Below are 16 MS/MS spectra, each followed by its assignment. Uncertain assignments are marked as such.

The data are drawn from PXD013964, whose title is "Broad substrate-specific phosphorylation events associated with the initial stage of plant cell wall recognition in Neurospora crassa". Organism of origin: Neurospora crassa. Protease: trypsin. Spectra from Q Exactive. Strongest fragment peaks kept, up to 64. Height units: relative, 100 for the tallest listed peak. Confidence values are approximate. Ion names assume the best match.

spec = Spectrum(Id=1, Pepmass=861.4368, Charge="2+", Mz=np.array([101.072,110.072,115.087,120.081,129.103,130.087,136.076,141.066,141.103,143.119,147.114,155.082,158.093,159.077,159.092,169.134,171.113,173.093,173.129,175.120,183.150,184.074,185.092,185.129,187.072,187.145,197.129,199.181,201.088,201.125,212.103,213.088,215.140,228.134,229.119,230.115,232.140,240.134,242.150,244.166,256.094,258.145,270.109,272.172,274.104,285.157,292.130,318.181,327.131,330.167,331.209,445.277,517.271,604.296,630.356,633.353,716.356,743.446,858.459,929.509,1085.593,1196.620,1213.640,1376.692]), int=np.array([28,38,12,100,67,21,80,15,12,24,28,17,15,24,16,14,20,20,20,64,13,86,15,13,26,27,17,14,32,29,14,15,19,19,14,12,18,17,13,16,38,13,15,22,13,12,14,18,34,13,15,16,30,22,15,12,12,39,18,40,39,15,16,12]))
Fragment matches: y1 +R 175.12 | y2 +G 232.14 | y3 +V 331.21 | y5 +GE 517.27 | y6 +L 630.36 | y7 +L 743.45 | y8 +D 858.46 | y9 +A 929.51 | y11 +GV 1085.59 | y12 +Q 1213.64 | y13 +Y 1376.69 | b2 +DA 187.07 | b3 +S 274.10 | y1-NH3 158.09 | y12-NH3 1196.62 | b3-H2O 256.09 | b4-H2O 327.13 | a2 159.08 | internal-ASA-H2O 212.10 | internal-GVA 228.13 | internal-ASA 230.12 | internal-QGV 285.16 | Q immonium 101.07 | Y immonium 136.08
Match: DASAYQGVADLLGEVGR with an M+1 precursor [confident]
Mods: none; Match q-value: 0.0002; Observed mass: 1720.859 Da (M+1 peak)

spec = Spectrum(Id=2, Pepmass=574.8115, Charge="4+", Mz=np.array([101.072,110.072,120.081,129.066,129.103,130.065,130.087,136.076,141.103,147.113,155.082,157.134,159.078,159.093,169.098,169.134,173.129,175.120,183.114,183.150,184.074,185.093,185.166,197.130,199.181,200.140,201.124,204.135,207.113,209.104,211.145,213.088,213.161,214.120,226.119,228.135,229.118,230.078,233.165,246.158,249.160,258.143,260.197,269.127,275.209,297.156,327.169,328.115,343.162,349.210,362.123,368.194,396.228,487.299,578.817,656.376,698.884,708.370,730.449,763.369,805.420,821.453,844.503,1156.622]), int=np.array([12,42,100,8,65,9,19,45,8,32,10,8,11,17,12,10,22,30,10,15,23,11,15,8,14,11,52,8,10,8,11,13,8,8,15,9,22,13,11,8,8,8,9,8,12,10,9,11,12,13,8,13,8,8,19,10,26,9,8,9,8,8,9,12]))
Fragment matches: y1 +K 147.11 | y2 +K 275.21 | y6 730.45 | y10 1156.62 | y10²⁺ 578.82 | b2 +AG 129.07 | y1-H2O 129.10 | y1-NH3 130.09 | b4-H2O 269.13 | b5-H2O 368.19 | a2 101.07
Match: AGASVVVNDLVNPDDVVNEIKK with an M+1 precursor [possible]
Observed mass: 2295.217 Da (M+1 peak)

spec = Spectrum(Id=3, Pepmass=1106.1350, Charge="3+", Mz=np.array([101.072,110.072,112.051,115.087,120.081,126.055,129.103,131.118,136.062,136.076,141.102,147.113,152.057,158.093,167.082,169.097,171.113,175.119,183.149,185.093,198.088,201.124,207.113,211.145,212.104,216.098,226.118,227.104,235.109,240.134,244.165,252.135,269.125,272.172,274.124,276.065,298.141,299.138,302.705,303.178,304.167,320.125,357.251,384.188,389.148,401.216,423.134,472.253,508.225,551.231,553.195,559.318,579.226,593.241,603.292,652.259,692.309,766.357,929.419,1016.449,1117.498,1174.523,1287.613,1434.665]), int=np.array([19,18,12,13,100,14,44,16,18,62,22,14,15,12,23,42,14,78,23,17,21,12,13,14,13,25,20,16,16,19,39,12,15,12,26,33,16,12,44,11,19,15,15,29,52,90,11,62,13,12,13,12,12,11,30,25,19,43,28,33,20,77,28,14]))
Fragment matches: y1 +R 175.12 | y2 +E 304.17 | y3 +P 401.22 | y4 +A 472.25 | y5 +M 603.29 | y6 +Y 766.36 | y7 +Y 929.42 | y8 +S 1016.45 | y9 +T 1117.50 | y10 +G 1174.52 | y11 +I 1287.61 | y12 +F 1434.67 | b2 +LC[Carbamidomethyl] 274.12 | b3 +D 389.15 | b5 +FG 593.24 | b6 +V 692.31 | y1-NH3 158.09 | y3-NH3 384.19 | internal-AP-CO 141.10 | internal-AP 169.10 | internal-IG 171.11 | internal-TN-H2O 198.09 | internal-TN 216.10 | internal-PE 227.10 | internal-C[Carbamidomethyl]D 276.07 | internal-APE 298.14 | internal-DFG 320.13 | internal-C[Carbamidomethyl]DF 423.13 | F immonium 120.08 | Y immonium 136.08
Match: LC[Carbamidomethyl]DFGVSGDYGTNGAANT[Phospho]FIGTSYYMAPER with an M+2 precursor [unlikely]; or LC[Carbamidomethyl]DFGVS[Phospho]GDYGTNGAANTFIGTSYYMAPER with an M+2 precursor [unlikely]; or LC[Carbamidomethyl]DFGVSGDY[Phospho]GTNGAANTFIGTSYYMAPER with an M+2 precursor [unlikely]; or LC[Carbamidomethyl]DFGVSGDYGT[Phospho]NGAANTFIGTSYYMAPER with an M+2 precursor [unlikely]
The fragments leave the site open.
Observed mass: 3315.383 Da (M+2 peak)

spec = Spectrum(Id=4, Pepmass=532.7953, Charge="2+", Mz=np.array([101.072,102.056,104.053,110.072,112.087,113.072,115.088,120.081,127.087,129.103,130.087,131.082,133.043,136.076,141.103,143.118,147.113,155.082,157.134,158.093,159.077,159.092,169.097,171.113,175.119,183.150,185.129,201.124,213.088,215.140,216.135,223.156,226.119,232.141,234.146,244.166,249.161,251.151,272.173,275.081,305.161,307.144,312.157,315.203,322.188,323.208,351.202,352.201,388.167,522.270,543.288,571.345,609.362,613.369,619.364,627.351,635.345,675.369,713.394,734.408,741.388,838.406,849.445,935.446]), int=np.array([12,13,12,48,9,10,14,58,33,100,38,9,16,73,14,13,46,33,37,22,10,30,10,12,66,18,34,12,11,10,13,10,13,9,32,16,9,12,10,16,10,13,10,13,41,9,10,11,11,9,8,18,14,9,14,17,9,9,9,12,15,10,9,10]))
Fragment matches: y1 +R 175.12 | y2 +F 322.19 | y4 +AE 522.27 | y5 +I 635.35 | y6 +V 734.41 | y7 +D 849.45 | b7 741.39 | y1-NH3 158.09 | y2-NH3 305.16 | a7 713.39 | E immonium 102.06 | R-NH3 immonium 112.09 | F immonium 120.08
Match: GRDVIAEFR with an M+2 precursor [confident]
Mods: none; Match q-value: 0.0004; Observed mass: 1063.576 Da (M+2 peak)

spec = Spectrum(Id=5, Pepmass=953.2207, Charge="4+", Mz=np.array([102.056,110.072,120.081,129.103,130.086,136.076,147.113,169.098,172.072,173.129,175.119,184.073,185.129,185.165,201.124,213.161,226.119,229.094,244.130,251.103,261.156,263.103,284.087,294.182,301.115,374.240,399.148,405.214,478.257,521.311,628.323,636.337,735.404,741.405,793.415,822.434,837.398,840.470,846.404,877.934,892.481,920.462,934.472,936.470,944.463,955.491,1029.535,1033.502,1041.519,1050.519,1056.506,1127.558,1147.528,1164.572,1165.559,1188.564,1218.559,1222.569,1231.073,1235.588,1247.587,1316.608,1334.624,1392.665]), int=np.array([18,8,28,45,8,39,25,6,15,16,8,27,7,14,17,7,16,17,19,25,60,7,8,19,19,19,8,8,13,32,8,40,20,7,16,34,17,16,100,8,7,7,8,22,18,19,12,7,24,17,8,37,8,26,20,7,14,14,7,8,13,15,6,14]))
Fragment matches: y1 +K 147.11 | y2 +N 261.16 | y3 +L 374.24 | y4 +F 521.31 | y5 +D 636.34 | y6 +V 735.40 | y7 +S 822.43 | y8 +N 936.47 | y9 +N 1050.52 | y10 +N 1164.57 | y11 +A 1235.59 | b2 +GN 172.07 | b3 +E 301.12 | b9 1056.51 | b10 +A 1127.56 | b13 +PPA 1392.67 | b16²⁺ +PHQ 877.93 | b17²⁺ +I 934.47 | b19²⁺ +VD 1041.52 | b22²⁺ +YES 1231.07 | b25³⁺ +LAN 920.46 | y1-H2O 129.10 | y1-NH3 130.09 | y2-NH3 244.13 | y9-NH3 1033.50 | y10-NH3 1147.53 | y11-NH3 1218.56 | b3-NH3 284.09 | b22-NH3²⁺ 1222.57 | internal-AP 169.10 | internal-SL-CO 173.13 | internal-IA 185.13 | internal-IV-CO 185.17 | internal-SL 201.12 | internal-IV 213.16 | internal-NN 229.09 | internal-DF 263.10 | internal-PPAPHQ 628.32 | E immonium 102.06 | H immonium 110.07 | F immonium 120.08 | Y immonium 136.08
Match: GNEVNWDKIAPPAPHQIVDYESLANNNSVDFLNK with an M+1 precursor [confident]
Mods: none; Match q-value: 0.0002; Observed mass: 3808.854 Da (M+1 peak)

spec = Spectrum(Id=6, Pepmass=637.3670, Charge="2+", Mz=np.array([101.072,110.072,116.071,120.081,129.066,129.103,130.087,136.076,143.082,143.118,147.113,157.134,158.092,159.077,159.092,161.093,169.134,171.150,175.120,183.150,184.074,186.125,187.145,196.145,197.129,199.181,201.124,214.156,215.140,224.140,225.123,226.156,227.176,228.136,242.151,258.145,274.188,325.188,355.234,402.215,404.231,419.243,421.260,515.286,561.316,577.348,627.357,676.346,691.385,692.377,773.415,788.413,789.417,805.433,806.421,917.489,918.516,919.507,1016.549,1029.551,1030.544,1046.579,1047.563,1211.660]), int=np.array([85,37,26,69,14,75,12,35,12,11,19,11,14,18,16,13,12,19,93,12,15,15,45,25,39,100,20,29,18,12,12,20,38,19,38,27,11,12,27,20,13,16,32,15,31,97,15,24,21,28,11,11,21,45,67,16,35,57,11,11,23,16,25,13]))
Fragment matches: y1 +R 175.12 | y2 +V 274.19 | y3 +F 421.26 | y5 +GV 577.35 | y6 +N[Deamidated] 692.38 | y7 +N 806.42 | y8 +I 919.51 | y9 +Q 1047.56 | b2 +LL 227.18 | b3 +Q 355.23 | y1-NH3 158.09 | y3-NH3 404.23 | y9-NH3 1030.54 | a2 199.18 | Q immonium 101.07 | F immonium 120.08
Match: LLQINN[Deamidated]GVFVR [probable]
Mods: deamidation on N6; Precursor mass error: +0.3 ppm; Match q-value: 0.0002; Observed mass: 1272.719 Da

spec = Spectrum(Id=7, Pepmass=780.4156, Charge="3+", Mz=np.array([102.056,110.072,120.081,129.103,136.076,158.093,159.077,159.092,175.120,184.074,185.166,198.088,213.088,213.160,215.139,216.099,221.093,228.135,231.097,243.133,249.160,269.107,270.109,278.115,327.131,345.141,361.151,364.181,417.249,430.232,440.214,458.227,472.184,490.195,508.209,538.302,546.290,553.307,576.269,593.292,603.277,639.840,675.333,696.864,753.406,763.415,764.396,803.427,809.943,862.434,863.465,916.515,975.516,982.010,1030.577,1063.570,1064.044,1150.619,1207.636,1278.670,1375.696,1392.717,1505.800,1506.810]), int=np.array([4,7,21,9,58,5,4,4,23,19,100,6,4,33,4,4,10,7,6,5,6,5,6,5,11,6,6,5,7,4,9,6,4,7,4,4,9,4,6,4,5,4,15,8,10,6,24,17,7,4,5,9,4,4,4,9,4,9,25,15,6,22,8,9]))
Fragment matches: y1 +R 175.12 | y3 +LE 417.25 | y4 +E 546.29 | y5 +E 675.33 | y6 +K 803.43 | y7 +I 916.52 | y8 +F 1063.57 | y9 +S 1150.62 | y10 +G 1207.64 | y11 +A 1278.67 | y11²⁺ 639.84 | y12 +N 1392.72 | y12²⁺ 696.86 | y13 +L 1505.80 | y13²⁺ 753.41 | y14²⁺ +L 809.94 | y18²⁺ 982.01 | b2 +VI 213.16 | y1-NH3 158.09 | y12-NH3 1375.70 | a2 185.17 | internal-GT 159.08 | internal-GGT-H2O 198.09 | internal-TE-H2O 213.09 | internal-EL-CO 215.14 | internal-GGT 216.10 | internal-YG 221.09 | internal-LN 228.14 | internal-TE 231.10 | internal-EL 243.13 | internal-YGG 278.12 | internal-GGTE 345.14 | E immonium 102.06 | F immonium 120.08 | Y immonium 136.08 | y13 isotope 1506.81
Match: VIYGGTELLNAGSFIKEELER with an M+1 precursor [confident]
Mods: none; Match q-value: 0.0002; Observed mass: 2338.225 Da (M+1 peak)

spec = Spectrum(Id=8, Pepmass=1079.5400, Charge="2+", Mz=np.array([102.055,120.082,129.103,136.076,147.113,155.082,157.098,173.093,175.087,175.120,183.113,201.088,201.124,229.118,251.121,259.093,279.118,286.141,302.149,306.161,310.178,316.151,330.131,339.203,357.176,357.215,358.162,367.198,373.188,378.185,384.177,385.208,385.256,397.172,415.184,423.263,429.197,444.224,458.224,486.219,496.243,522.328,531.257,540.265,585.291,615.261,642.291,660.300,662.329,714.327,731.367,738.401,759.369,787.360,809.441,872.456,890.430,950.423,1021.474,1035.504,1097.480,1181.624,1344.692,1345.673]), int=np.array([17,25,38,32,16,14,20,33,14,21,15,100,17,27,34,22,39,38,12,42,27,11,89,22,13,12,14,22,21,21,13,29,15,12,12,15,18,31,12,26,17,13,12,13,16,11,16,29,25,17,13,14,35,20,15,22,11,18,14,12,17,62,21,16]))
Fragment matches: y1 +K 147.11 | y2 +Y 310.18 | y3 +L 423.26 | y4 +V 522.33 | y6 +SE 738.40 | y7 +A 809.44 | y11 1181.62 | y12 +Y 1344.69 | b2 +AE 201.09 | b3 +E 330.13 | b4 +V 429.20 | b5 +G 486.22 | b6 +V 585.29 | b7 +E 714.33 | y1-H2O 129.10 | a2 173.09 | a5 458.22 | internal-EVG 286.14 | internal-PGF 302.15 | internal-SEV 316.15 | internal-EEV 358.16 | internal-PGFA 373.19 | internal-EVGV 385.21 | internal-EEVG 415.18 | internal-PGFAA 444.22 | internal-PGFAAS 531.26 | E immonium 102.06 | F immonium 120.08 | Y immonium 136.08
Match: AEEVGVEVYPGFAASEVLYK with an M+1 precursor [confident]
Mods: none; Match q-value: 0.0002; Observed mass: 2157.065 Da (M+1 peak)

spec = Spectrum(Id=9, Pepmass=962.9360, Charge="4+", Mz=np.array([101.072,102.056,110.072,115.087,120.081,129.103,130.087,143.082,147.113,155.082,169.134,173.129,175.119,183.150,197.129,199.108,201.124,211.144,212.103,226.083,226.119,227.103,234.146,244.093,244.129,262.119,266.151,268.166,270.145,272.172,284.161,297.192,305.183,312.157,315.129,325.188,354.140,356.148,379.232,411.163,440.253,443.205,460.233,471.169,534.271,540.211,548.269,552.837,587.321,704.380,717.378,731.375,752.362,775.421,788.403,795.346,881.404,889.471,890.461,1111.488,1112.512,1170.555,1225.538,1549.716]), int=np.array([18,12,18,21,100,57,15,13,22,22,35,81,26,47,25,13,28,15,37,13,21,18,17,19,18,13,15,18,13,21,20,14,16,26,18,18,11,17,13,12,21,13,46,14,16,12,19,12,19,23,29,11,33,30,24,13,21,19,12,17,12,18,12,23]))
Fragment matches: y1 +K 147.11 | y2 +S 234.15 | y3 +A 305.18 | y5 +NE 548.27 | y7 +GF 752.36 | y8 +E 881.40 | y10 +TE 1111.49 | y11 +N 1225.54 | y14 +PNL 1549.72 | y1-H2O 129.10 | y1-NH3 130.09 | b3-H2O 244.09 | b4-H2O 315.13 | internal-GGP 212.10 | internal-FGG 262.12 | internal-GPL 268.17 | internal-PVD 312.16 | internal-PNL 325.19 | internal-PVDK 440.25 | internal-PVDKF 587.32 | Q immonium 101.07 | E immonium 102.06 | F immonium 120.08
Match: SSSAGGGGGNVQFGGPLGGS[Phospho]PVDKFPNLNTEEGFNEASK with an M+2 precursor [unlikely]; or SSS[Phospho]AGGGGGNVQFGGPLGGSPVDKFPNLNTEEGFNEASK with an M+2 precursor [unlikely]; or S[Phospho]SSAGGGGGNVQFGGPLGGSPVDKFPNLNTEEGFNEASK with an M+2 precursor [unlikely]; or SS[Phospho]SAGGGGGNVQFGGPLGGSPVDKFPNLNTEEGFNEASK with an M+2 precursor [unlikely]
The fragments leave the site open.
Observed mass: 3847.715 Da (M+2 peak)

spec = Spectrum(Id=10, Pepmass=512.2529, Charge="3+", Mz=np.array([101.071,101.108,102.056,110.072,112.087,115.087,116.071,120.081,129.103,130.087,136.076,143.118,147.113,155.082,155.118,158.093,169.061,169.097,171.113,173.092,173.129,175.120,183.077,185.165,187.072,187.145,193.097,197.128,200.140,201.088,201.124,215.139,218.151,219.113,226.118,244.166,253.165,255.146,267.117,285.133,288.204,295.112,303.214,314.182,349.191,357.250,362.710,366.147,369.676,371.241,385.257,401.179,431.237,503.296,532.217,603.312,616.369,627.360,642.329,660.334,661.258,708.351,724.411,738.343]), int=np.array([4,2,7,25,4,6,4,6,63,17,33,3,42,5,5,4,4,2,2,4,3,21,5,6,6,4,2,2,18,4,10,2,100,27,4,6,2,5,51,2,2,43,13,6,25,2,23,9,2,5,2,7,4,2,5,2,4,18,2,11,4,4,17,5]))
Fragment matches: y1 +R 175.12 | y2 +K 303.21 | y5 +ALE 616.37 | b3 +RED 401.18 | b4 +M 532.22 | b5 +E 661.26 | y1-NH3 158.09 | Q immonium 101.07 | K immonium 101.11 | E immonium 102.06 | R-NH3 immonium 112.09
Match: REDMEQEALEKR with an M+1 precursor [likely]
Observed mass: 1533.737 Da (M+1 peak)

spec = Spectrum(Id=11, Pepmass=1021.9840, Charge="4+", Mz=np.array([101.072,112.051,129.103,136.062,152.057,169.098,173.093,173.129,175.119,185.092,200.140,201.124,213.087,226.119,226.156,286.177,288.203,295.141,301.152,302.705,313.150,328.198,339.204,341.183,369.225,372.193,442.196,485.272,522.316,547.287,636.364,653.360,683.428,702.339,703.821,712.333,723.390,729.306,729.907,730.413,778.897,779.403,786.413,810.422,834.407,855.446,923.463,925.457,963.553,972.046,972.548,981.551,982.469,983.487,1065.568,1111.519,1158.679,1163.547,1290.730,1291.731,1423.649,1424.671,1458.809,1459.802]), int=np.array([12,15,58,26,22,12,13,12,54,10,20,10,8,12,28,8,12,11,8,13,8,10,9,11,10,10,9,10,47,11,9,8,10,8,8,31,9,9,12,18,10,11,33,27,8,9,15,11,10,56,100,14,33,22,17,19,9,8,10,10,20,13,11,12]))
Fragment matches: y1 +R 175.12 | y2 +I 288.20 | y4 +PH 522.32 | y5 +N 636.36 | y6 +S 723.39 | y7 +S 810.42 | y8 +D 925.46 | y9 +G 982.47 | y10 +E 1111.52 | y13 +PSQ 1423.65 | y13²⁺ 712.33 | b2 +AK 200.14 | b3 +Q 328.20 | b7 702.34 | y13-NH3²⁺ 703.82 | internal-LAT 286.18 | internal-PSQ-H2O 295.14 | internal-PSQ 313.15 | internal-PDK 341.18 | internal-EPSQ 442.20 | Q immonium 101.07
Match: AKQGTESPALATSST[Phospho]PDKPASLAAGNEPSQEGDSSNPHIR with an M+1 precursor [unlikely]; or AKQGTES[Phospho]PALATSSTPDKPASLAAGNEPSQEGDSSNPHIR with an M+1 precursor [unlikely]; or AKQGTESPALATS[Phospho]STPDKPASLAAGNEPSQEGDSSNPHIR with an M+1 precursor [unlikely]; or AKQGTESPALAT[Phospho]SSTPDKPASLAAGNEPSQEGDSSNPHIR with an M+1 precursor [unlikely]
The fragments leave the site open.
Observed mass: 4083.907 Da (M+1 peak)

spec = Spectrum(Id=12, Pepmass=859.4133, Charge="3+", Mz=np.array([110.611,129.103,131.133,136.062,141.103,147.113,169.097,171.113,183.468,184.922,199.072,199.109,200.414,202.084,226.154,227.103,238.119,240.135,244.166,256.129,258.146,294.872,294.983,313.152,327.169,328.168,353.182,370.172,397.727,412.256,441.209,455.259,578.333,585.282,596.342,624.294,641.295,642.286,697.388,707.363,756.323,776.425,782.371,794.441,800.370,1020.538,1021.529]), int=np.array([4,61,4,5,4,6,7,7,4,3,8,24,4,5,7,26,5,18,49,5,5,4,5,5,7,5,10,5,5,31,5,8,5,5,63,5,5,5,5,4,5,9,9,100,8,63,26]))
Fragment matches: y1 +K 147.11 | y2 +P 244.17 | y4 +PA 412.26 | y6 +PS 596.34 | y7 +T 697.39 | y8 +P 794.44 | y8²⁺ 397.73 | y10 +PE 1020.54 | b12²⁺ 585.28 | y1-H2O 129.10 | y2-H2O 226.15 | y6-H2O 578.33 | y8-H2O 776.43 | b2-H2O 199.07 | b6-H2O 624.29 | b8-H2O 782.37 | internal-PA-CO 141.10 | internal-PA 169.10 | internal-PT-CO 171.11 | internal-PT 199.11 | internal-SN 202.08 | internal-PE 227.10 | internal-PAS-H2O 238.12 | internal-EK-H2O 240.14 | internal-PAS 256.13 | internal-EK 258.15 | internal-PTN 313.15 | internal-PASA 327.17 | internal-PSPA 353.18 | internal-PTNG 370.17 | internal-PTNGA 441.21
Match: ESEKPASAPTNGASNNPEPTPSPAPK with an M+1 precursor [possible]; or ESEKPASAPTN[Deamidated]GASNNPEPTPSPAPK [unlikely]; or ESEKPASAPTNGASNN[Deamidated]PEPTPSPAPK [unlikely]; or ESEKPASAPTNGASN[Deamidated]NPEPTPSPAPK [unlikely]
The 1 Da shift has two readings: isotope or deamidation.
Observed mass: 2575.218 Da (M+1 peak)

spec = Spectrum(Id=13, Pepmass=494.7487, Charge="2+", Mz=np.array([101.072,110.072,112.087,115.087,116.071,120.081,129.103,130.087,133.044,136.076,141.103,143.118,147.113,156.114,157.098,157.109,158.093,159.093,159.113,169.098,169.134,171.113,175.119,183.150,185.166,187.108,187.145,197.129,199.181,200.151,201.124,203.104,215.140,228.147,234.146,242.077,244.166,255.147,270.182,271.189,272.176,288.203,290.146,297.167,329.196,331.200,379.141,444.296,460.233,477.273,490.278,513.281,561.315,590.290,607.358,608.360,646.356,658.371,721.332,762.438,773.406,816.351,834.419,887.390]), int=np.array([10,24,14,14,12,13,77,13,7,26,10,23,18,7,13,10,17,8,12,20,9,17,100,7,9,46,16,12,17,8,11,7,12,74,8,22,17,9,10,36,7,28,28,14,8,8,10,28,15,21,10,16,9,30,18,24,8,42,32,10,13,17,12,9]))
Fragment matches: y1 +R 175.12 | y4 +FAP 490.28 | y5 +A 561.32 | y6 +P 658.37 | y1-H2O 157.11 | y1-NH3 158.09 | y2-NH3 255.15 | b3-H2O 242.08 | R-NH3 immonium 112.09 | F immonium 120.08
Match: N[Deamidated]GSAPAFAPR [probable]
Mods: deamidation on N1; Precursor mass error: +5.5 ppm; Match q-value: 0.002; Observed mass: 987.483 Da

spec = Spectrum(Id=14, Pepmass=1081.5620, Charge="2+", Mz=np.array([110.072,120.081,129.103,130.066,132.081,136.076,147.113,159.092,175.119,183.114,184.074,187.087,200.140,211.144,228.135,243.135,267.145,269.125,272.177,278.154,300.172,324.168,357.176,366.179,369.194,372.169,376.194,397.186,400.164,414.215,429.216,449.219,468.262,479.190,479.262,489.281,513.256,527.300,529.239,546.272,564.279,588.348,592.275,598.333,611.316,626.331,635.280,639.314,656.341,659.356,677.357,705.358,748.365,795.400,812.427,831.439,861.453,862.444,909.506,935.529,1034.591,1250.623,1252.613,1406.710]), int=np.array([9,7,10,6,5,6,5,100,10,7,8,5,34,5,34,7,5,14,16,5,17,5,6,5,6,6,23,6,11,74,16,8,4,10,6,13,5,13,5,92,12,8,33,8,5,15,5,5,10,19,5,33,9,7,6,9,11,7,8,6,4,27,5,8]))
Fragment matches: y1 +K 147.11 | y2 +M 278.15 | y4 +GN 449.22 | y5 +P 546.27 | y6 +I 659.36 | y8 +HI 909.51 | y11 +PED 1250.62 | y13 +GV 1406.71 | b2 +NL 228.14 | b3 +W 414.22 | b4 +L 527.30 | b5 +E 656.34 | b7 +VG 812.43 | b11 1252.61 | y1-H2O 129.10 | b3-NH3 397.19 | b5-NH3 639.31 | b7-NH3 795.40 | a2 200.14 | internal-IP 211.14 | internal-LE 243.14 | internal-PGN 269.13 | internal-LW-CO 272.18 | internal-LW 300.17 | internal-DHI 366.18 | internal-PGNM 400.16 | internal-WLE 429.22 | internal-PEDH 479.19 | internal-DHII 479.26 | internal-PEDHI 592.28 | internal-PEDHII 705.36 | H immonium 110.07 | W immonium 159.09
Match: NLWLEVGVPEDHIIPGNMK with an M+1 precursor [confident]
Mods: none; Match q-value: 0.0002; Observed mass: 2161.109 Da (M+1 peak)

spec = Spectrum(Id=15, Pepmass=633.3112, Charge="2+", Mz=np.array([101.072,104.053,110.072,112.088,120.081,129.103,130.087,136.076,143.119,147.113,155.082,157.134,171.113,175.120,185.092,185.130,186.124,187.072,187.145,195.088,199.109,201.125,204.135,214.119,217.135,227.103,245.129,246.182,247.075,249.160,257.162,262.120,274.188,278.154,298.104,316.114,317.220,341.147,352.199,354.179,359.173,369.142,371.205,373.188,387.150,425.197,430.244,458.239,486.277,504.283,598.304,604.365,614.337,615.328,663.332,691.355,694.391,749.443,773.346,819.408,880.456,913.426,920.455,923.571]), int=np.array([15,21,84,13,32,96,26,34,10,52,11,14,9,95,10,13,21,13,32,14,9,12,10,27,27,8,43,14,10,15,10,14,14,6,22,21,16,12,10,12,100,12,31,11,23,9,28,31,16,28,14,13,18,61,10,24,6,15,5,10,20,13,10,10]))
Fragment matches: y1 +K 147.11 | y2 +M 278.15 | y8 913.43 | b3 +TIH 352.20 | y1-H2O 129.10 | y1-NH3 130.09 | a2 187.15 | M immonium 104.05 | H immonium 110.07 | Y immonium 136.08
Match: TIHGMVYNAMK with an M+1 precursor [unlikely]
Observed mass: 1264.608 Da (M+1 peak)

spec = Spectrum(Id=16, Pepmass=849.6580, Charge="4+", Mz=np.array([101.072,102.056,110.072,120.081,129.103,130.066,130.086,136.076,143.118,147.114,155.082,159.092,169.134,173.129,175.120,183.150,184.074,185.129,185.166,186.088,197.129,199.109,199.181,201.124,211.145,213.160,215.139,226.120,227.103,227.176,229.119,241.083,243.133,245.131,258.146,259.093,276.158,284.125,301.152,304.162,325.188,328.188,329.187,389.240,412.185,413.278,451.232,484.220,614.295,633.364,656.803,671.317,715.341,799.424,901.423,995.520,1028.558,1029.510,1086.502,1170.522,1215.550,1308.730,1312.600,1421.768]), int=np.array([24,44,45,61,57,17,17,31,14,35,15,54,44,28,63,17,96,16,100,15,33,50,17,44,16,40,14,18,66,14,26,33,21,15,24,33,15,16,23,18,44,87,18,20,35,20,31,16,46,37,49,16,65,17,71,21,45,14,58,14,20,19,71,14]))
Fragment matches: y1 +R 175.12 | y2 +E 304.16 | y3 +F 451.23 | y3²⁺ 226.12 | y4 +Y 614.30 | y5 +T 715.34 | y6 +W 901.42 | y8 +GQ 1086.50 | y9 +E 1215.55 | y10 +P 1312.60 | y10²⁺ 656.80 | b2 +LV 213.16 | b3 +D 328.19 | b9 1028.56 | a2 185.17 | internal-AL 185.13 | internal-GQ 186.09 | internal-PE-CO 199.11 | internal-DI-CO 201.12 | internal-LE-CO 215.14 | internal-PE 227.10 | internal-DI 229.12 | internal-EE-H2O 241.08 | internal-LE 243.13 | internal-IM 245.13 | internal-EE 259.09 | internal-PEG 284.13 | internal-TQA 301.15 | internal-TYF 412.19 | internal-PWEA 484.22 | Q immonium 101.07 | E immonium 102.06 | F immonium 120.08 | Y immonium 136.08 | W immonium 159.09
Match: LVDIMTQARPWEALEEEAPEGQWTYFER with an M+1 precursor [probable]
Mods: none; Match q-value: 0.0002; Observed mass: 3394.603 Da (M+1 peak)